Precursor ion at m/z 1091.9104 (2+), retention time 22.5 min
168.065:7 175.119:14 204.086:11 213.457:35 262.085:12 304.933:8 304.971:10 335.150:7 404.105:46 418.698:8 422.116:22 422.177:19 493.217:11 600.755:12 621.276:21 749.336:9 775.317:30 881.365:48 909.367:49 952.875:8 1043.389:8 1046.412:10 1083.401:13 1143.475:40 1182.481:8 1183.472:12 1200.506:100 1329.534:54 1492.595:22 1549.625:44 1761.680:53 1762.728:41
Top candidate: C[+57.0215]TC[+57.0215]PDGYEGPHC[+57.0215]QQASC[+57.0215]R, 99%
Modifications: carbamidomethylation on C1, carbamidomethylation on C3, carbamidomethylation on C12 and carbamidomethylation on C17
Chemical formula: C84H127N29O32S4
Error: -1.0 ppm
Share of listed intensity explained: 84%
Precursor neutral mass: 2181.806 Da
Stretches of unproven order: C1-T2, P4-D5
Marked peaks:
168.065 7 unassigned
175.119 14 y1
204.086 11 unassigned
213.457 35 unassigned
262.085 12 b2
304.933 8 unassigned
304.971 10 unassigned
335.150 7 y2
404.105 46 b3-H2O
418.698 8 unassigned
422.116 22 b3
422.177 19 y3
493.217 11 y4
600.755 12 y10 2+
621.276 21 y5
749.336 9 y6
775.317 30 y13 2+
881.365 48 y15 2+
909.367 49 y7
952.875 8 y16-NH3 2+
1043.389 8 unassigned
1046.412 10 y8
1083.401 13 prec-NH3 2+
1143.475 40 y9
1182.481 8 y10-H2O
1183.472 12 y10-NH3
1200.506 100 y10
1329.534 54 y11
1492.595 22 y12
1549.625 44 y13
1761.680 53 y15
1762.728 41 unassigned

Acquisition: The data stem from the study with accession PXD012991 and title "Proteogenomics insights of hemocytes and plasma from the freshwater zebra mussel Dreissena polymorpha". Species of origin: Dreissena polymorpha. Peptides were produced with trypsin as the protease. MS used: Q Exactive.